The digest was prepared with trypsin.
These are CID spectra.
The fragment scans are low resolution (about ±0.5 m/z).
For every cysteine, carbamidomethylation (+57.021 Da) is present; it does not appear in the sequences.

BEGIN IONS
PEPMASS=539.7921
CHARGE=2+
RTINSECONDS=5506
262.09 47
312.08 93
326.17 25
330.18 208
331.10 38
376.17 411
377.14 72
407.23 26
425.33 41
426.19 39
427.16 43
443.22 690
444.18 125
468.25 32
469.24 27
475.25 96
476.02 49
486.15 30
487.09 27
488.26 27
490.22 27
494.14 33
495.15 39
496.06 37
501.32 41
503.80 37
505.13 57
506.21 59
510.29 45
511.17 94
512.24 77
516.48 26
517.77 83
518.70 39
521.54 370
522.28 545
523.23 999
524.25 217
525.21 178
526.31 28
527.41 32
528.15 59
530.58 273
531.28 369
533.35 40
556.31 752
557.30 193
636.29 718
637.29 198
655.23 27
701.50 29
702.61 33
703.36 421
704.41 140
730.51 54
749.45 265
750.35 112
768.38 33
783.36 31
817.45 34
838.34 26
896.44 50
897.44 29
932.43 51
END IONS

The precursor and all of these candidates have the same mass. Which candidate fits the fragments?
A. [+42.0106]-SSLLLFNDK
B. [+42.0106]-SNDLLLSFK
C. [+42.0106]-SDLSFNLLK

Result: A, [+42.0106]-SSLLLFNDK.

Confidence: confident, 99%
Peak assignments:
523.23 → y4
556.31 → b5
636.29 → y5
443.22 → b4
703.36 → b6
376.17 → y3
530.58 → precursor-H2O++
749.45 → y6
524.25 → y4 isotope
330.18 → b3
637.29 → y5 isotope
557.30 → b5 isotope
704.41 → b6 isotope
444.18 → b4 isotope
750.35 → y6 isotope
475.25 → y8++
312.08 → b3-H2O
377.14 → y3 isotope
506.21 → y4-NH3
505.13 → y4-H2O
932.43 → b8
262.09 → y2
817.45 → b7